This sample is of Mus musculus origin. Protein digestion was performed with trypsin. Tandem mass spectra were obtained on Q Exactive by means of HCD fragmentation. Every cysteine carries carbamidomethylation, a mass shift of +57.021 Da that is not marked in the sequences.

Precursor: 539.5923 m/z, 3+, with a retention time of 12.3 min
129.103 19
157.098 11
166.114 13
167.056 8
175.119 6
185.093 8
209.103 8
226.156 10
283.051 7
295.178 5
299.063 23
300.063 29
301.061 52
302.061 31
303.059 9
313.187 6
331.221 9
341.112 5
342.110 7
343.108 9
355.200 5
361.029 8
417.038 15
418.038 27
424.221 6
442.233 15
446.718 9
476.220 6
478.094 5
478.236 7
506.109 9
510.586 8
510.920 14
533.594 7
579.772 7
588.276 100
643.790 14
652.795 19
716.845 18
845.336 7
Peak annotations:
157.098  b3^2
166.114  y2^2
175.119  y1
185.093  b2
226.156  internal-PK
295.178  b3-H2O
313.187  b3
331.221  y2
355.200  internal-PKE
424.221  b4-H2O
442.233  b4
446.718  y9^2
478.236  y14^3
510.586  y15^3
510.920  y15^3 isotope
533.594  parent-H2O^3
588.276  y12^2
643.790  b14^2
652.795  y13^2
716.845  y14^2
Plausible peptides:
1. SPKEPGEGGGTSSDRR (0.90)
Modifications: none
Error: +0.0 ppm
Bonds covered: 7 of 15
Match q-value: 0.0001
From protein: Rab11 family-interacting protein 1 (Rab11fip1, Q9D620)
Protein positions: 366-381
Neutral mass: 1615.755 Da
Stretches of unproven order: P5-E7, G8-D14